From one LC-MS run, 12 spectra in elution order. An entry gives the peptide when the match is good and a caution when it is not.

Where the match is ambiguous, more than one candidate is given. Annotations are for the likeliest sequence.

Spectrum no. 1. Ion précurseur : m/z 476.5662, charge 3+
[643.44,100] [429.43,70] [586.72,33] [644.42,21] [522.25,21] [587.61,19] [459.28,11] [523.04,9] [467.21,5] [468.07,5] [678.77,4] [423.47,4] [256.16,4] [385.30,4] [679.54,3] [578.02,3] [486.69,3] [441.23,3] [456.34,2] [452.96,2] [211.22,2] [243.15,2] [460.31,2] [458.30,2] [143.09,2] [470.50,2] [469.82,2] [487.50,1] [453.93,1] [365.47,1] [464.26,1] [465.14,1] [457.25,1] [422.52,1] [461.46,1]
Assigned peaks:
486.69	y8++
522.25	y9++
586.72	y10++
643.44	y11++
429.43	y11+++
678.77	y12++
256.16	b3
456.34	b5
Assignment: AALEAQNALHN(+0.98)M(+15.99)K, 0.45 or AALEAQN(+0.98)ALHNM(+15.99)K, 0.40 or AALEAQ(+0.98)NALHNM(+15.99)K, 0.10

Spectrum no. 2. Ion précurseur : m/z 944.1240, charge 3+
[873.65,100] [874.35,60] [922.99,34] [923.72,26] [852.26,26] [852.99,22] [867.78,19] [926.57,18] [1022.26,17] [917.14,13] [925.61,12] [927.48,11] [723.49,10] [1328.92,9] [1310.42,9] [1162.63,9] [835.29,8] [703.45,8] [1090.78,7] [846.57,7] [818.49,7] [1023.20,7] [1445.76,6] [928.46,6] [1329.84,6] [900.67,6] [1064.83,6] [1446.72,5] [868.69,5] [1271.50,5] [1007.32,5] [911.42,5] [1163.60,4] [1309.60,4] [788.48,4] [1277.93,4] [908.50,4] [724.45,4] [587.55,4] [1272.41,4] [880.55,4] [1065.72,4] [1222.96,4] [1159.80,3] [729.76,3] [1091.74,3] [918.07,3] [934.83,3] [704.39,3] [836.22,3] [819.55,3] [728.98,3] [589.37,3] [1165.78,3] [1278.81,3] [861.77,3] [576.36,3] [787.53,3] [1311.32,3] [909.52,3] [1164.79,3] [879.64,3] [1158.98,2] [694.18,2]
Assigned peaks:
589.37	y5
703.45	y6
818.49	y7
1162.63	y10
1445.76	y13
723.49	y13++
787.53	y14++
852.99	y15++
917.14	y16++
1022.26	y18++
1090.78	y19++
873.65	y23+++
788.48	b7
835.29	b15++
1007.32	b18++
1064.83	b19++
1328.92	b24++
704.39	y6 isotope
819.55	y7 isotope
1163.60	y10 isotope
1446.72	y13 isotope
Assignment: VLPGM(+15.99)HHPIQMKPADSEKN(+0.98)NAVEDR, 0.60 or VLPGM(+15.99)HHPIQMKPADSEKNN(+0.98)AVEDR, 0.35

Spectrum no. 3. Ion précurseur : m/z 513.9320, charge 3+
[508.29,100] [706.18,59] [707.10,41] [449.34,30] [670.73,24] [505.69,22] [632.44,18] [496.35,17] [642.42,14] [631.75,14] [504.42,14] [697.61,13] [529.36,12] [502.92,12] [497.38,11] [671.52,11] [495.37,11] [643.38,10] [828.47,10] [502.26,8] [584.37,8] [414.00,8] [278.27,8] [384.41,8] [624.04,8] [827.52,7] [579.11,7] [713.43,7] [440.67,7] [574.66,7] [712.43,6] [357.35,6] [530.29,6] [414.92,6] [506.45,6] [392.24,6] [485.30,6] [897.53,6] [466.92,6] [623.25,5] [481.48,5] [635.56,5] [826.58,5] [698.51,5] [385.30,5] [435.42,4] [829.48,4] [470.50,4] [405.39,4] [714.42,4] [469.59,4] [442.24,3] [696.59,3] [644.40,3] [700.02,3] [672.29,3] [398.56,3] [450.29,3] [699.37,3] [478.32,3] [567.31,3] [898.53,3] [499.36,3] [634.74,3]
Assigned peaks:
278.27	y2
392.24	y3
529.36	y4
642.42	y5
713.43	y6
828.47	y7
635.56	y11++
670.73	y12++
706.18	y13++
384.41	b4
584.37	b6
712.43	b7
827.52	b8
449.34	b9++
631.75	b12++
495.37	b5-H2O
496.35	b5-NH3
697.61	b13++ or y13-H2O++
508.29	precursor-H2O+++
714.42	y6 isotope
829.48	y7 isotope
Assignment: KAALEAQN(+0.98)ALHNMK, 0.90

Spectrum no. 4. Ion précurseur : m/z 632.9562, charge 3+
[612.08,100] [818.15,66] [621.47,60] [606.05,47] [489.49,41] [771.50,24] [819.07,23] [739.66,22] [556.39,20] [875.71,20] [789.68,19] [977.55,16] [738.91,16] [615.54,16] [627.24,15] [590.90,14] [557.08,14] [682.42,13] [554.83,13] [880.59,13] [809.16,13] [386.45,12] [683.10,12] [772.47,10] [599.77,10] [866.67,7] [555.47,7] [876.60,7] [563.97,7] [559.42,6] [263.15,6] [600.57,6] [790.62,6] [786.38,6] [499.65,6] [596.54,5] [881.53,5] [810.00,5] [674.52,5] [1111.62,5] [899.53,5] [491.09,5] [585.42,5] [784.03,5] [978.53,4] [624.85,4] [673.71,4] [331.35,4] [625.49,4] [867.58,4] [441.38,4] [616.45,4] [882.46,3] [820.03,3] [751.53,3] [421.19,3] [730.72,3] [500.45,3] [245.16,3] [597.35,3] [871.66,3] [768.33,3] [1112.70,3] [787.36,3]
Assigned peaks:
331.35	y3
559.42	y5
674.52	y6
771.50	y7
386.45	y7++
899.53	y8
1111.62	y10
556.39	y10++
624.85	y11++
682.42	y12++
738.91	y13++
789.68	y14++
818.15	y15++
263.15	b2
421.19	b4
786.38	b7
563.97	b10++
612.08	b11++
784.03	b14++
809.16	y15-H2O++
768.33	b7-H2O
554.83	b10-H2O++
875.71	y16++ or b16++
627.24	precursor-H2O+++
772.47	y7 isotope
787.36	b7 isotope
1112.70	y10 isotope
Assignment: M(+15.99)N(+0.98)GTLDHPDQPDLDAIK, 0.98

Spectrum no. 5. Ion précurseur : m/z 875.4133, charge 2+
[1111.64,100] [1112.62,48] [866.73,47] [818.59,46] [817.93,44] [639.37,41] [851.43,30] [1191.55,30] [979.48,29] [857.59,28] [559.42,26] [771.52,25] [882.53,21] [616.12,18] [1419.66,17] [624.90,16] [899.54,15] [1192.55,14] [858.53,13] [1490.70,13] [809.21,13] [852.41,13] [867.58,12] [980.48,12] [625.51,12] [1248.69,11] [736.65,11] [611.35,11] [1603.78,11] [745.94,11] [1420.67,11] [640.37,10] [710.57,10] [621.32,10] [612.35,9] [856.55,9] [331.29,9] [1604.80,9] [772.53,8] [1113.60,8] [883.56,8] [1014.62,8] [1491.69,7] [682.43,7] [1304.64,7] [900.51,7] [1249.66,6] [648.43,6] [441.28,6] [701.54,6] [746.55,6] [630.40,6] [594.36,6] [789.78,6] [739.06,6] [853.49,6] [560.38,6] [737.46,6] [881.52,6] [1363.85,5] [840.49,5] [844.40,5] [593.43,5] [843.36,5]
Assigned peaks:
331.29	y3
559.42	y5
771.52	y7
899.54	y8
1014.62	y9
1111.64	y10
1248.69	y11
624.90	y11++
1363.85	y12
682.43	y12++
739.06	y13++
817.93	y15++
639.37	b6
851.43	b8
979.48	b9
1191.55	b11
1304.64	b12
1419.66	b13
710.57	b13++
1490.70	b14
745.94	b14++
1603.78	b15
881.52	y8-H2O
882.53	y8-NH3
441.28	y8-H2O++
616.12	y11-H2O++
809.21	y15-H2O++
621.32	b6-H2O
611.35	a6
866.73	precursor-H2O++
560.38	y5 isotope
640.37	b6 isotope
772.53	y7 isotope
852.41	b8 isotope
883.56	y8-NH3 isotope
900.51	y8 isotope
980.48	b9 isotope
1112.62	y10 isotope
1192.55	b11 isotope
1249.66	y11 isotope
1420.67	b13 isotope
1491.69	b14 isotope
1604.80	b15 isotope
Assignment: N(+0.98)GTLDHPDQPDLDAIK, 0.95

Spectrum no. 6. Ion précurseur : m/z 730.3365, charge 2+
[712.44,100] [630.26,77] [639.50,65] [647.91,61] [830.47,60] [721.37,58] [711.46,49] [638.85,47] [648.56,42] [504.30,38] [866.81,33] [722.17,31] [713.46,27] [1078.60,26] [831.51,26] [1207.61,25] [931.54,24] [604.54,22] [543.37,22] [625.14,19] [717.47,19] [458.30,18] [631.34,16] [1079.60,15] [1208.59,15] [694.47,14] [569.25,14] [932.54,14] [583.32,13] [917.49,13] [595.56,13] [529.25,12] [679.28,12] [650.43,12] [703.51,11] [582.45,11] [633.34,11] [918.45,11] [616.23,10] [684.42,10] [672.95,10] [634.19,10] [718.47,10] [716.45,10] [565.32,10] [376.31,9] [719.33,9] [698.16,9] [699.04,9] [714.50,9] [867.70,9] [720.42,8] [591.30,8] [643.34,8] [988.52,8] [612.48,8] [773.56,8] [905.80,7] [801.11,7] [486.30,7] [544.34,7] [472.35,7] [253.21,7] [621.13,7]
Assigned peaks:
253.21	y2
529.25	y4
630.26	y5
917.49	y8
988.52	y9
672.95	y12++
472.35	b4
543.37	b5
717.47	b7
931.54	b9
1078.60	b10
1207.61	b11
647.91	b12++
830.47	y7 or b8
721.37	precursor-H2O++
544.34	b5 isotope
631.34	y5 isotope
718.47	b7 isotope
932.54	b9 isotope
1079.60	b10 isotope
1208.59	b11 isotope
Assignment: DRLSASSLTM(+15.99)ESF, 0.99

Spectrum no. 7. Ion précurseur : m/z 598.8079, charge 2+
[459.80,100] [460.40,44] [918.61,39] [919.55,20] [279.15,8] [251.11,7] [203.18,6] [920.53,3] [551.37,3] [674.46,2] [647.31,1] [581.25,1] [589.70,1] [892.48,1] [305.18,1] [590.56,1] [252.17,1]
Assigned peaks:
305.18	y3
918.61	y9
459.80	y9++
279.15	b2
892.48	b8
251.11	a2
919.55	y9 isotope
Assignment: FMPFGNVVSAK, 0.80

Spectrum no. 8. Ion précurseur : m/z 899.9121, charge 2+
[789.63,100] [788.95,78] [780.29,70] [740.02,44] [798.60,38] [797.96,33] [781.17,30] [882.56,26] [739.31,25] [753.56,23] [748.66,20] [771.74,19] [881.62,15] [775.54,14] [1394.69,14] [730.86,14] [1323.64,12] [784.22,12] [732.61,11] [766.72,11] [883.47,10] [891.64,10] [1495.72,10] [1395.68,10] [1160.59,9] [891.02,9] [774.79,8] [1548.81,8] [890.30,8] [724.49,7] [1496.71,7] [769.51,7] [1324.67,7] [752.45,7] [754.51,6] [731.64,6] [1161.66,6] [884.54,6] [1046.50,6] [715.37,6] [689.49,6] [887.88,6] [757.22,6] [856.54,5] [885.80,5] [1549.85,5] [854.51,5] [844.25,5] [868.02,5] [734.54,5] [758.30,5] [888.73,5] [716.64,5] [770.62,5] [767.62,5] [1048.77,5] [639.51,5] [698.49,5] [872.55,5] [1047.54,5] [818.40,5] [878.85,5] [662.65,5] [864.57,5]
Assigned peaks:
639.51	y5
753.56	y6
854.51	y7
798.60	b7
1046.50	b9
1160.59	b10
1323.64	b11
1394.69	b12
1495.72	b13
748.66	b13++
797.96	b14++
891.02	precursor-H2O++
754.51	y6 isotope
1047.54	b9 isotope
1161.66	b10 isotope
1324.67	b11 isotope
1395.68	b12 isotope
1496.71	b13 isotope
Assignment: LFTAHNNM(+15.99)TNYATVW, 0.99

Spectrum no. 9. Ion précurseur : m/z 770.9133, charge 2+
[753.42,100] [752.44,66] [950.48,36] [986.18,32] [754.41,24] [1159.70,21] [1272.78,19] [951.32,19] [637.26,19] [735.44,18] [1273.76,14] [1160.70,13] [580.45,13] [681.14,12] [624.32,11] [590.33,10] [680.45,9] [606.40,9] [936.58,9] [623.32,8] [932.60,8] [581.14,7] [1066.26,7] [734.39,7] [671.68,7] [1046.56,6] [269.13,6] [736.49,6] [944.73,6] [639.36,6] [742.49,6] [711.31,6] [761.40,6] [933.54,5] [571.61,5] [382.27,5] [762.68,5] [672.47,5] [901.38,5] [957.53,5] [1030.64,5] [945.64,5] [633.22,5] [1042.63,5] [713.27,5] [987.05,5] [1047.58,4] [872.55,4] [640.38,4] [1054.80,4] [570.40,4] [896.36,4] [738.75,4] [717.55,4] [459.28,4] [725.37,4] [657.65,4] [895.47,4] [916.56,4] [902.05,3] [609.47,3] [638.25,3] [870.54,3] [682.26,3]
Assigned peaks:
269.13	y2
382.27	y3
609.47	y5
932.60	b8
1046.56	b9
1159.70	b10
580.45	b10++
1272.78	b11
637.26	b11++
680.45	b12++
933.54	b8 isotope
1047.58	b9 isotope
1160.70	b10 isotope
1273.76	b11 isotope
Assignment: LYLGDKELNIISY, 0.98

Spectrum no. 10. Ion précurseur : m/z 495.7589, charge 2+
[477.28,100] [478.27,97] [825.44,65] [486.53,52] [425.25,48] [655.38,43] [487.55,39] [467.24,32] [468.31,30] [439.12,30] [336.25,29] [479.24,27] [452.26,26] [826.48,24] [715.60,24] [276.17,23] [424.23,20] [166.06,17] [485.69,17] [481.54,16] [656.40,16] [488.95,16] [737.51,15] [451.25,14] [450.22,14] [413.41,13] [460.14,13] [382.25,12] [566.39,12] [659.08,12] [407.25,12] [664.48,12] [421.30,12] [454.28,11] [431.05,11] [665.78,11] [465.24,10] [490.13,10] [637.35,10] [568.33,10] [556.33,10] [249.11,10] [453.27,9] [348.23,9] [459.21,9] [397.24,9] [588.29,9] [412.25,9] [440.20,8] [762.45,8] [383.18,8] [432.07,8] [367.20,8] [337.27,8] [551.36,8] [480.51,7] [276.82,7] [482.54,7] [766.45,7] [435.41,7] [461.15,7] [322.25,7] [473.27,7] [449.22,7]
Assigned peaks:
166.06	y1
336.25	y3
465.24	y4
566.39	y5
762.45	y7
425.25	b4
655.38	b6
825.44	b8
407.25	b4-H2O
637.35	b6-H2O
486.53	precursor-H2O++
656.40	b6 isotope
826.48	b8 isotope
Assignment: DLPVTEAVF, 0.99

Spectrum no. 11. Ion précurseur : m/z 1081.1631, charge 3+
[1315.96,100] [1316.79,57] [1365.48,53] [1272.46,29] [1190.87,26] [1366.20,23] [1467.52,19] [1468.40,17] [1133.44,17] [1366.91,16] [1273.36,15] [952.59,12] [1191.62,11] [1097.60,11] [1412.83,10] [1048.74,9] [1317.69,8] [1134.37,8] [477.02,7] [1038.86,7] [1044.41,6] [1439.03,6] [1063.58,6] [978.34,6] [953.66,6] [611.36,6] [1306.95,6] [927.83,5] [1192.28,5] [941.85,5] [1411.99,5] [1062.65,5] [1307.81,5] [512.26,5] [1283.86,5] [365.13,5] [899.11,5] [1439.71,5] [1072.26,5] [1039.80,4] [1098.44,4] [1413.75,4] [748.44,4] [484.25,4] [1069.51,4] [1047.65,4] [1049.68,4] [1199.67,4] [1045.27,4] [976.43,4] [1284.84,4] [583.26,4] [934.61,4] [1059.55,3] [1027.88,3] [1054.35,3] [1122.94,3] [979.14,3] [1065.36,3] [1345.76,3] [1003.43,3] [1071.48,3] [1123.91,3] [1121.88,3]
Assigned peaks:
748.44	y6
952.59	y8
899.11	y16++
1133.44	y21++
1190.87	y22++
1272.46	y23++
1315.96	y24++
1365.48	y25++
1467.52	y27++
365.13	b3
512.26	b4
611.36	b5
976.43	b8
953.66	y8 isotope
Assignment: C(+57.02)FGFVSYDNPVSAQAAIQSMN(+0.98)GFQIGM(+15.99)KR at M+1, 0.50 or C(+57.02)FGFVSYDNPVSAQAAIQ(+0.98)SMNGFQIGM(+15.99)KR at M+1, 0.10 or C(+57.02)FGFVSYDNPVSAQ(+0.98)AAIQSMNGFQIGM(+15.99)KR at M+1, 0.10

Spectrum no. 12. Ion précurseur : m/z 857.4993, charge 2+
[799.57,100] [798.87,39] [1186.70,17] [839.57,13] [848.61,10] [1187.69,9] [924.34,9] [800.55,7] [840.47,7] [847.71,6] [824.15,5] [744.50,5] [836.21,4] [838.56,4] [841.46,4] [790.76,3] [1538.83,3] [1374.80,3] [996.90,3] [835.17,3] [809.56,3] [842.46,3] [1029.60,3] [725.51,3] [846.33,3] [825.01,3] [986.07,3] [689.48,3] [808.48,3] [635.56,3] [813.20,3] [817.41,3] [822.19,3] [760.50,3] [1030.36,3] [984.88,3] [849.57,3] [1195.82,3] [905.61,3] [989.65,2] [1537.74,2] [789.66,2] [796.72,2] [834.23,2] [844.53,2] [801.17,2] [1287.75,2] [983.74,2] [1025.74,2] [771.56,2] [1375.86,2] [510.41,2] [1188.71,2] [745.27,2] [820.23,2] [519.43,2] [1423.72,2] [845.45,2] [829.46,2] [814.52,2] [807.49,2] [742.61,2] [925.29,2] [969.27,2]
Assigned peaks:
519.43	y5
689.48	y7
760.50	y8
1186.70	y12
1287.75	y13
1374.80	y14
1025.74	b10
1195.82	b12
742.61	y8-H2O
510.41	b5-H2O
848.61	precursor-H2O++
1187.69	y12 isotope
1375.86	y14 isotope
Assignment: ILISTPESLAGILGTTK, 0.90

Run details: Organism of origin: Homo sapiens. The study asks how phosphorylation controls the stability of the RNA-binding protein CELF1 during epithelial-to-mesenchymal transition of breast epithelial cells. GFP-tagged CELF1 was expressed in MCF-10A cells treated with TGF-beta and the proteasome inhibitor MG-132, pulled down with GFP-trap, gel-purified and digested separately with trypsin or chymotrypsin to map post-translational modification sites. GFP-trap immunoprecipitation of GFP-CELF1, SDS-PAGE gel excision (50-120 kDa), trypsin or chymotrypsin digestion; nano-LC C18 45 min gradient, Orbitrap Fusion Lumos DDA top 30, CID ion trap MS/MS; Mascot search with phospho and GlyGly modifications. The sample: strain: MCF-10A; material: cells, GFP-CELF1 immunoprecipitate gel band; genotype: overexpression of GFP-tagged wild-type CELF1; extract: trypsin digest. The digesting enzyme was trypsin. For these measurements the instrument was Orbitrap Fusion Lumos and fragmentation was done by CID. The fragment scans are low resolution (about ±0.5 m/z).